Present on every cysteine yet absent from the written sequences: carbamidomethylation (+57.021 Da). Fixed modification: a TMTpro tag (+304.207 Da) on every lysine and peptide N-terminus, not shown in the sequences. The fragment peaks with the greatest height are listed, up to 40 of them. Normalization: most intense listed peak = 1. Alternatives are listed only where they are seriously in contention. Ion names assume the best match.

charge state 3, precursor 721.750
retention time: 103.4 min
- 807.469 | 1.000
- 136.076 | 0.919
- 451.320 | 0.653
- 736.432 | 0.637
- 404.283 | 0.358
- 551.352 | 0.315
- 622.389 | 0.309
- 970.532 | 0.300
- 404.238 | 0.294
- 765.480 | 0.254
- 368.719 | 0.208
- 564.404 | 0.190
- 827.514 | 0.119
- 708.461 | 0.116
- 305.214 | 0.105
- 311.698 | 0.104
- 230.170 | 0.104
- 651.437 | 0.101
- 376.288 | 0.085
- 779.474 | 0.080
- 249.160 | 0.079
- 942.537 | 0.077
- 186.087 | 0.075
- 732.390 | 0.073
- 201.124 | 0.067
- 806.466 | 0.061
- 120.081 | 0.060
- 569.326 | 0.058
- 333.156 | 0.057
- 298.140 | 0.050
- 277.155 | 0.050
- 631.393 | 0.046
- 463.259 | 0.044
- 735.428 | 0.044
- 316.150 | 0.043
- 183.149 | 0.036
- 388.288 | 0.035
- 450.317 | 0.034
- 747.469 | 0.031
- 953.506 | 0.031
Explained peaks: immonium F = 120.08, immonium Y = 136.08, AN internal = 186.09, LS internal = 201.12, YL-28 internal = 249.16, YL internal = 277.16, LSD-18 internal = 298.14, whole tag = 305.21, LSD internal = 316.15, FAN internal = 333.16, a1 = 376.29, b1 = 404.28, y1 = 451.32, b2 = 551.35, y2 = 564.40, b3 = 622.39, y3 = 651.44, y4 = 708.46, b4 = 736.43, y5-18 = 747.47, y5 = 765.48, a5 = 779.47, b5 = 807.47, a6 = 942.54, b6-17 = 953.51, b6 = 970.53
Rank 1: VFANAYLSDLGGSIK (very high)
Modifications: only the fixed ones
Calculated mass: 2162.2233 Da
Explained intensity: 83%
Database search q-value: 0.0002
Taxon: Rattus norvegicus
Order not shown by the fragments: L7-L10

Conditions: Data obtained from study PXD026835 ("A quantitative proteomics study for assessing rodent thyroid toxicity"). Sample from Rattus norvegicus. Sample details: strain: Wistar (RjHan:WI), male; material: liver; fraction: 1. Proteins were cut into peptides with trypsin. Acquired on Q Exactive HF with HCD.